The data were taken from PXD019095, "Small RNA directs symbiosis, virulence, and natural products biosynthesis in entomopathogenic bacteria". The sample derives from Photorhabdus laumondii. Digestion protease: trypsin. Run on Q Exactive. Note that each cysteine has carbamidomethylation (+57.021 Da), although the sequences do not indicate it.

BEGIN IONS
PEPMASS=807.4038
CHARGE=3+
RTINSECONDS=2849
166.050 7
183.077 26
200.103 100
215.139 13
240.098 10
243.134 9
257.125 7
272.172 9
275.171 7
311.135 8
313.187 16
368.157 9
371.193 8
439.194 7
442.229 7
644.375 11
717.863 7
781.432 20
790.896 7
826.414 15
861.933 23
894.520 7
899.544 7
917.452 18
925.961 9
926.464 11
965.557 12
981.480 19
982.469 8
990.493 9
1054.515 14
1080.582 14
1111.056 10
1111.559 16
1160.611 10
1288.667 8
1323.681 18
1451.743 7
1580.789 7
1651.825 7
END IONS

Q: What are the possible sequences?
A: AQIEQQAAEQGWDALHQQLQK
Posterior probability: 99%

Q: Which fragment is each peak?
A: 275.171 = y2; 644.375 = y5; 781.432 = y6; 894.520 = y7; 965.557 = y8; 1080.582 = y9; 1323.681 = y11; 1451.743 = y12; 1580.789 = y13; 790.896 = y13^2+; 1651.825 = y14; 826.414 = y14^2+; 861.933 = y15^2+; 925.961 = y16^2+; 1054.515 = y18^2+; 1111.056 = y19^2+; 200.103 = b2; 313.187 = b3; 442.229 = b4; 717.863 = y12-NH3^2+; 917.452 = y16-NH3^2+; 981.480 = y17-NH3^2+; 183.077 = b2-NH3; 215.139 = int IE-CO; 243.134 = int IE; 257.125 = int QQ; 371.193 = int QIE; 926.464 = y16^2+ M+1; 1111.559 = y19^2+ M+1